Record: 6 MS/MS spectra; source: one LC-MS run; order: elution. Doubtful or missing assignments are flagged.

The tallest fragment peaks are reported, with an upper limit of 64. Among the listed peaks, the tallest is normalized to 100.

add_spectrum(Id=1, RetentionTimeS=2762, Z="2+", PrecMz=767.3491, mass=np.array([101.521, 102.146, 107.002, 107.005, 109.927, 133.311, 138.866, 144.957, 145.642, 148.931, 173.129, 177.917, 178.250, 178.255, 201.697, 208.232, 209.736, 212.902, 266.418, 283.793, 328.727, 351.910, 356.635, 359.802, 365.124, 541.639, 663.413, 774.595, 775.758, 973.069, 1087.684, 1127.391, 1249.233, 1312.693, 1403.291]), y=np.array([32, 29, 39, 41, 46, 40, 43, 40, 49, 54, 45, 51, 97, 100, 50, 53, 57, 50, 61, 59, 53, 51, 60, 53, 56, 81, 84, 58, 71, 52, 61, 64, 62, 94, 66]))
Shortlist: unknown

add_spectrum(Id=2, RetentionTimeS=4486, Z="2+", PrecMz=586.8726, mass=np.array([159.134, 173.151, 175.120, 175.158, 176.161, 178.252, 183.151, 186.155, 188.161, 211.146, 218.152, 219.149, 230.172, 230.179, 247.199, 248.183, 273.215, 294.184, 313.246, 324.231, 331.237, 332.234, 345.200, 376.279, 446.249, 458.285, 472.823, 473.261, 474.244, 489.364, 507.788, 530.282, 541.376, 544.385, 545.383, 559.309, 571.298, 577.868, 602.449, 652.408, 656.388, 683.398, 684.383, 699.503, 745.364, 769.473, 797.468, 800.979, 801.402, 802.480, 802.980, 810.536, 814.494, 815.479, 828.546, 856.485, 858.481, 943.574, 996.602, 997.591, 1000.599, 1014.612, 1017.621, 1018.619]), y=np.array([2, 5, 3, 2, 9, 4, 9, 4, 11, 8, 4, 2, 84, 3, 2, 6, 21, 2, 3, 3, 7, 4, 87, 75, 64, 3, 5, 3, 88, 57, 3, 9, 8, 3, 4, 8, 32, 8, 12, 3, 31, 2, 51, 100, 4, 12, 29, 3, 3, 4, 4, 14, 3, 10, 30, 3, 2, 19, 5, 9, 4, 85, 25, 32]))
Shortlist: not identified

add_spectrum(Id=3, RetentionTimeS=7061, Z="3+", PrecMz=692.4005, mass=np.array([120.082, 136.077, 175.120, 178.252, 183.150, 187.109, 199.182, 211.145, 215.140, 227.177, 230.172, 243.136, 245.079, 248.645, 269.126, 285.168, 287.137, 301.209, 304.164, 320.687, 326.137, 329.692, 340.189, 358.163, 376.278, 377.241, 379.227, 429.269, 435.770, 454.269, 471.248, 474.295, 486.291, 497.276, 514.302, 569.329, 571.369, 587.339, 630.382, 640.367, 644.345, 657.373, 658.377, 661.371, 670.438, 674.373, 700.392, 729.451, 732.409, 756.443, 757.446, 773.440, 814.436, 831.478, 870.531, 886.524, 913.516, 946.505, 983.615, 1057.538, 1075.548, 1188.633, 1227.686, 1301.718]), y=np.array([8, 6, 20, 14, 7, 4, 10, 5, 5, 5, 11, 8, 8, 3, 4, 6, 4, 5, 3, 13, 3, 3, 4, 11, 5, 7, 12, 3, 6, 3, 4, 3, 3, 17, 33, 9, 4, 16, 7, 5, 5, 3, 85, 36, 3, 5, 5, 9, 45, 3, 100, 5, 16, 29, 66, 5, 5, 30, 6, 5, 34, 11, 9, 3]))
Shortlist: unassigned

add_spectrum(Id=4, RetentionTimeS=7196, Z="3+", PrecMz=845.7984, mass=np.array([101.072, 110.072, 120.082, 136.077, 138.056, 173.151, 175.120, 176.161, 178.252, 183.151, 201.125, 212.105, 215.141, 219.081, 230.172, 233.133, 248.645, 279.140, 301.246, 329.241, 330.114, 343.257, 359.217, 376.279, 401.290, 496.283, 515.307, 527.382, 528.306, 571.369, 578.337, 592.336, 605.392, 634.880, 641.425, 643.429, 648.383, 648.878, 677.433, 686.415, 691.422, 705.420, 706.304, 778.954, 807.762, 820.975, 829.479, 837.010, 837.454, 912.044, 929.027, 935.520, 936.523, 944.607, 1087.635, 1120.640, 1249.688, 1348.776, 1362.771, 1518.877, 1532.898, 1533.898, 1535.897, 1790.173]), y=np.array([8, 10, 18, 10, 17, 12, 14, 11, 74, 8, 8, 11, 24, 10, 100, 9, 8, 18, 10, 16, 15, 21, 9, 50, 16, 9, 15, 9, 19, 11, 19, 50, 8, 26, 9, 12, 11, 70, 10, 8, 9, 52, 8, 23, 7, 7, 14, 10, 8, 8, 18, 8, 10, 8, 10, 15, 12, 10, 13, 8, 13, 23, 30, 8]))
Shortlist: unassigned

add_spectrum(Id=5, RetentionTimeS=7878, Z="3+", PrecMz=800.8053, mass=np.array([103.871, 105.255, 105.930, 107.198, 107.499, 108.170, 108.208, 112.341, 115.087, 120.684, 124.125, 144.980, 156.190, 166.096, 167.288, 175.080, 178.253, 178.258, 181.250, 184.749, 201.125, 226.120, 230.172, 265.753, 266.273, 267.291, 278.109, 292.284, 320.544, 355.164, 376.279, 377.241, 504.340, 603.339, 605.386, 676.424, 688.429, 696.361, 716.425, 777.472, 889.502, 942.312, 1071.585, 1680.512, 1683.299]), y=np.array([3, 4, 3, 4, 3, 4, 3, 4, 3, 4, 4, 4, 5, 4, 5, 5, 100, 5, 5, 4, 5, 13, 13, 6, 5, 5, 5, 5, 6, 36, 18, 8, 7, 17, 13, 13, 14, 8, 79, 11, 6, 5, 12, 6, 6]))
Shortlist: {"[TMT6plex]-FPEIPQELIDLVTATQK[TMT6plex]": 0.98}
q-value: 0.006; Organism: Desulfitobacterium hafniense; Order not shown by the fragments: P2-E3, P5-V12
Ion assignments: 376.279 -> y1 +K[TMT6plex], 504.340 -> y2 +Q, 605.386 -> y3 +T, 676.424 -> y4 +A, 777.472 -> y5 +T, 377.241 -> b1 +[TMT6plex]-F, 603.339 -> b3 +PE, 716.425 -> b4 +I, 688.429 -> a4, 355.164 -> internal PQE, 696.361 -> internal PQELID, 230.172 -> tag ion

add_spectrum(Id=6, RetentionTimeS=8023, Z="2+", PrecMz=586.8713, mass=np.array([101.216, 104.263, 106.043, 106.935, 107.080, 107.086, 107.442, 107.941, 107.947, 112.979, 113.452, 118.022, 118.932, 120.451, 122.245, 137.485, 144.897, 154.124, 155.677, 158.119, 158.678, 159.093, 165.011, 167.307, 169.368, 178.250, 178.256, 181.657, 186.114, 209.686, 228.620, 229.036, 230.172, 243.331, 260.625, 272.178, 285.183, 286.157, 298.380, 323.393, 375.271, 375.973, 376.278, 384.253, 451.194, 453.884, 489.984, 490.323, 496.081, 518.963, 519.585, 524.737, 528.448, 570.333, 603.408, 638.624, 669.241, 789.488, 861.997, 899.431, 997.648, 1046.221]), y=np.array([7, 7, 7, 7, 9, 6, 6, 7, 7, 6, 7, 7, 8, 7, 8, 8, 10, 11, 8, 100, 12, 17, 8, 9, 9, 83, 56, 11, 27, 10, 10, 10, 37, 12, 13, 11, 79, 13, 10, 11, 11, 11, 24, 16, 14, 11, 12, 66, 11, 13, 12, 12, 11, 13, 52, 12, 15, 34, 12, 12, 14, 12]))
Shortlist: no confident match

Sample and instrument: The sample derives from Desulfitobacterium hafniense DCB-2. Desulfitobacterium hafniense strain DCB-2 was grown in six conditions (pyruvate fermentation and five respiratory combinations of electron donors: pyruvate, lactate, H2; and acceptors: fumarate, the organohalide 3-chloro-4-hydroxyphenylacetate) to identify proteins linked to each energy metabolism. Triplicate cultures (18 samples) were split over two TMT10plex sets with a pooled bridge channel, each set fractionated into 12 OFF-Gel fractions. Sample conditions: strain: DCB-2; material: cells; extract: OFF-Gel peptide fraction; fraction: 01. Protease for the digest: trypsin. MS2 spectra: HCD, acquired on Orbitrap Fusion Lumos.